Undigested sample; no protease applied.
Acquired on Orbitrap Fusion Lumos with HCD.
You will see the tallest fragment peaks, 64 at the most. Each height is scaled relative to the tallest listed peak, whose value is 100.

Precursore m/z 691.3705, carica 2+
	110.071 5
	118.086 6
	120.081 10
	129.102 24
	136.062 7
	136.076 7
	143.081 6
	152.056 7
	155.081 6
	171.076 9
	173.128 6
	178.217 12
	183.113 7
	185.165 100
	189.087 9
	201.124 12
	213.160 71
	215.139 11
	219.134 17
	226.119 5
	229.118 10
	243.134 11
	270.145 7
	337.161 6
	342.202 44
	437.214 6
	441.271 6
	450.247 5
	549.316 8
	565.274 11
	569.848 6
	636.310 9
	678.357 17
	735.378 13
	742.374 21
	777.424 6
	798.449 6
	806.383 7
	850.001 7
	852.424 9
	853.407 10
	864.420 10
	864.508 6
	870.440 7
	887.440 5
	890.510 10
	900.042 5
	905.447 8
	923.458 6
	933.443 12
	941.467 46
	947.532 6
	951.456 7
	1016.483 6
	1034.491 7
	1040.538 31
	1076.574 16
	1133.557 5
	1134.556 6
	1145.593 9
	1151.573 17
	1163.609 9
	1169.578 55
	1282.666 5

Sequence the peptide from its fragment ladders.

Given a precursor m/z of 691.3705 and a charge of 2+, the neutral mass equals 1380.726 Da.

The y series goes from the C-terminus, and its starting value is water plus a proton (19.018):
y1 118.086: +99.068 = V
y2 219.134: +101.048 = T
y? 742.374: +523.240 = an unread stretch
y? 870.440: +128.066 = Q
y? 941.467: +71.027 = A
y? 1040.538: +99.071 = V
y? 1169.578: +129.040 = E
y? 1282.666: +113.088 = L/I
Final y -> MH+: 99.07 = V

b series, read from the N-terminus, starting from a proton (1.007):
b2 213.160: +212.153 = a gap (could be L/I + V, in either order)
b3 342.202: +129.042 = E
b4 441.271: +99.069 = V
b? 777.424: +336.153 = an unread stretch
b? 890.510: +113.086 = L/I
b? 947.532: +57.022 = G
b? 1076.574: +129.042 = E
b? 1163.609: +87.035 = S
Delta (MH+ - H2O - last b): 200.11 = a gap (could be L/I + S, or T + V, in either order)

Joining the ladders at b 777.424 and y 742.374: 137.06 = H

Peptide: VLEVAQHLGESTV | calculated mass: 1380.725 Da. The mass differences alone cannot distinguish L from I.

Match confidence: near certain, 99%
Peak labels: imm H = 110.07, y1 = 118.09, int ST-H2O = 171.08, a2 = 185.17, int ST = 189.09, y2-H2O = 201.12, b2 = 213.16, int LE-CO = 215.14, y2 = 219.13, int EV = 229.12, int LE = 243.13, int AQH = 337.16, b3 = 342.20, int HLGE = 437.21, b4 = 441.27, int AQHL = 450.25, y7 = 742.37, b7 = 777.42, y8-H2O = 852.42, y8-NH3 = 853.41, y8 = 870.44, b8 = 890.51, y9-H2O = 923.46, y9 = 941.47, b9 = 947.53, y10 = 1040.54, b10 = 1076.57, b11-H2O = 1145.59, y11-H2O = 1151.57, b11 = 1163.61, y11 = 1169.58, y12 = 1282.67